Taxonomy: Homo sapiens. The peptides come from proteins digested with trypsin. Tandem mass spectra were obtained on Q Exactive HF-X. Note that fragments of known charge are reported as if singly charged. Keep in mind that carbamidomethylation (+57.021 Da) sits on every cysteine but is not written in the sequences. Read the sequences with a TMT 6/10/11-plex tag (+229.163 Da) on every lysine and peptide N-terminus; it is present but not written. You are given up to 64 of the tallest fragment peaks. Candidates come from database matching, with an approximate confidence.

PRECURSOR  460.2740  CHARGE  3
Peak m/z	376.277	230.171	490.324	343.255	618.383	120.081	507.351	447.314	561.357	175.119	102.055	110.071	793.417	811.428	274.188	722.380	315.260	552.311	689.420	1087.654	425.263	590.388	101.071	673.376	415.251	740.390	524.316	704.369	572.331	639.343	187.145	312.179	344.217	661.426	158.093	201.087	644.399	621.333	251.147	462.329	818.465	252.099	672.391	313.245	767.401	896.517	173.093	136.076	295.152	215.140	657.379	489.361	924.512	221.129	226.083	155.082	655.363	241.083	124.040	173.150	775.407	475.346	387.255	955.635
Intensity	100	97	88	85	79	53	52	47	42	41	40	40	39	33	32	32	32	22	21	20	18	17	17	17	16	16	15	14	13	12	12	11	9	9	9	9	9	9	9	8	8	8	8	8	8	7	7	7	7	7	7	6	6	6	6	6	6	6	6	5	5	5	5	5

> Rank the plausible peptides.
IFQAENAK 0.99

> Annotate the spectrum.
{"y1": 376.277, "tag ion": 230.171, "b2": 490.324, "b1": 343.255, "b3": 618.383, "immonium F": 120.081, "y2": 447.314, "y3": 561.357, "immonium E": 102.055, "a1": 315.260, "b4": 689.420, "a3": 590.388, "immonium Q": 101.071, "y4-NH3": 673.376, "a4": 661.426, "internal AE": 201.087, "a2": 462.329, "b5": 818.465, "b4-NH3": 672.391, "internal AE-CO": 173.093}

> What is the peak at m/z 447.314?
m/z 447.314 = y2; the last 2 residues (AK), charge 1+.

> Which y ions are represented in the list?
y1, y2 and y3.

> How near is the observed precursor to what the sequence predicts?
theoretical_mz=460.2747; error=-1.5 ppm.